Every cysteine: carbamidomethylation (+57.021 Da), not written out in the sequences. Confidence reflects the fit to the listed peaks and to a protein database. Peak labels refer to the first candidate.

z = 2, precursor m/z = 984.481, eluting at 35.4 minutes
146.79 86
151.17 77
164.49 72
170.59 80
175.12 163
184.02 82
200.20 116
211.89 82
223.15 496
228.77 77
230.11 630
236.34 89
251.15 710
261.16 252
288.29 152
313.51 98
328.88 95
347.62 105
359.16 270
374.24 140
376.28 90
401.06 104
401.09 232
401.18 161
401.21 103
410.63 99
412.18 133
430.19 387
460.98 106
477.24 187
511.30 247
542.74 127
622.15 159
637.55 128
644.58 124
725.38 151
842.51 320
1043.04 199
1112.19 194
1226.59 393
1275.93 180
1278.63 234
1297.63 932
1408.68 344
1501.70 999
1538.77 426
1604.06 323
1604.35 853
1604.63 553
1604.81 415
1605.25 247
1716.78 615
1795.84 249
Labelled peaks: y2 +NK at 261.16, y3 +L at 374.24, y4 +H at 511.30, y10 at 1226.59, y11 +A at 1297.63, y13 +LQ at 1538.77, b2 +TQ at 230.11, b3 +E at 359.16, b4 +A at 430.19, y12-NH3 at 1408.68, b4-H2O at 412.18
Best candidate: TQEALQAEEDKVN(deam)HLNK
Est. probability: 90%
Chemical formula: C82H134N24O32 | Calculated monoisotopic mass: 1966.9596 Da | Explained intensity: 30% | Cleavages seen: 8 of 16 | Measured neutral mass: 1966.947 Da | Residues the ladder does not order: T1-Q2, L5-Q6, E8-N13, N16-K17

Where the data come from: The sample is from Schistosoma mansoni. Experimental condition: material: esophageal fragment of adult worm; time: adult, 45 days after mouse infection. For digestion, trypsin was used. For these measurements the instrument was Q Exactive HF.